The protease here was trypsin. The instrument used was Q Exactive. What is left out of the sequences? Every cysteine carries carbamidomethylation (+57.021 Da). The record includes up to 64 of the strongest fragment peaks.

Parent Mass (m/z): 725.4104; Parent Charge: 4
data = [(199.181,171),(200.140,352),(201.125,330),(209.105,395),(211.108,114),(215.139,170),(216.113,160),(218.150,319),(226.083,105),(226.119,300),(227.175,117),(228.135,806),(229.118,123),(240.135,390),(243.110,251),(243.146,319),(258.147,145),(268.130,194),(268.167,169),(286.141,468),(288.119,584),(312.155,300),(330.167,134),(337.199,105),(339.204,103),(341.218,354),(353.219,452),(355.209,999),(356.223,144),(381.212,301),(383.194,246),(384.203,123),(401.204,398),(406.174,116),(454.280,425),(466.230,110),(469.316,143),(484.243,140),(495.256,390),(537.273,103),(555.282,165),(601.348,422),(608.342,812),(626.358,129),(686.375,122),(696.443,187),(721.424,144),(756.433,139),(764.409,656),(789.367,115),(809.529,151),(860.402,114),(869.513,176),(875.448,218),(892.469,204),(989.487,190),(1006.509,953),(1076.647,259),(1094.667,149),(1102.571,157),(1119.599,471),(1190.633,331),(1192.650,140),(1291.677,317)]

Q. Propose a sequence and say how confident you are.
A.
1. EGVINLLNKILTADLTAINQYFVHAK | 0.99

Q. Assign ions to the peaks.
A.
218.15	y2
355.21	y3
454.28	y4
601.35	y5
764.41	y6
892.47	y7
1006.51	y8
1119.60	y9
1190.63	y10
1291.68	y11
286.14	b3
626.36	b6
1094.67	b10
200.14	y2-H2O
201.13	y2-NH3
337.20	y3-H2O
875.45	y7-NH3
989.49	y8-NH3
1102.57	y9-NH3
268.13	b3-H2O
381.21	b4-H2O
495.26	b5-H2O
608.34	b6-H2O
721.42	b7-H2O
1076.65	b10-H2O
258.15	a3
199.18	int. LL-CO
209.11	int. HA
215.14	int. LT
227.18	int. LL
228.14	int. IN
229.12	int. DL
243.11	int. NQ
243.15	int. NK
288.12	int. TAD
312.16	int. DLT-H2O
330.17	int. DLT
341.22	int. INL
384.20	int. FVH
401.20	int. LTAD
406.17	int. NQY
469.32	int. LLNK

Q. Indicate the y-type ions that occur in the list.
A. y2, y3, y4, y5, y6, y7, y8, y9, y10 and y11.

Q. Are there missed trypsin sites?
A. Yes, 1: after K9.